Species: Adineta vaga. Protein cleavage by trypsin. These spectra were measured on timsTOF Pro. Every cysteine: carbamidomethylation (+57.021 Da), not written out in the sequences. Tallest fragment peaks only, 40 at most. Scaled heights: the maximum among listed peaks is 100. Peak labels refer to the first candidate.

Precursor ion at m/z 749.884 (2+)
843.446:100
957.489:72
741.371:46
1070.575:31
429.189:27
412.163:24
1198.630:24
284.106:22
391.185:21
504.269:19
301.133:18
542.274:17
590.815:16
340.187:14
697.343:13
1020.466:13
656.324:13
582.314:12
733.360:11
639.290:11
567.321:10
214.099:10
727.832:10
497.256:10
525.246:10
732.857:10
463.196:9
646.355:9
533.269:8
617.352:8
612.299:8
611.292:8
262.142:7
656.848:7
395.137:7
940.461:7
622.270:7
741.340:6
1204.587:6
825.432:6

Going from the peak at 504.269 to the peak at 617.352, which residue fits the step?
gap=113.083; residue=leucine or isoleucine (L/I); residue mass=113.084

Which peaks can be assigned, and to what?
262.142 -> y2, 391.185 -> y3, 504.269 -> y4, 617.352 -> y5, 843.446 -> y7, 957.489 -> y8, 1070.575 -> y9, 1198.630 -> y10, 656.848 -> y11²⁺, 301.133 -> b2, 429.189 -> b3, 542.274 -> b4, 656.324 -> b5, 825.432 -> y7-H2O, 940.461 -> y8-NH3, 590.815 -> y10-H2O²⁺, 284.106 -> b2-NH3, 412.163 -> b3-NH3, 525.246 -> b4-NH3, 639.290 -> b5-NH3, 741.371 -> parent-NH3²⁺, 340.187 -> int(PEL), 582.314 -> int(PELIE), 697.343 -> int(PELIED)

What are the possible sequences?
WNQINPELIEDK
Probability correct: 0.99
Alternative assignments: none

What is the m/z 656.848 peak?
What appears at m/z 656.848 is y11²⁺, namely the last 11 residues (NQINPELIEDK), charge 2+.

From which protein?
SUI1 domain-containing protein (EDS130_LOCUS21741, A0A814RIK7, Adineta ricciae), residues 226 to 237; it is shared, with other genes numbering 3.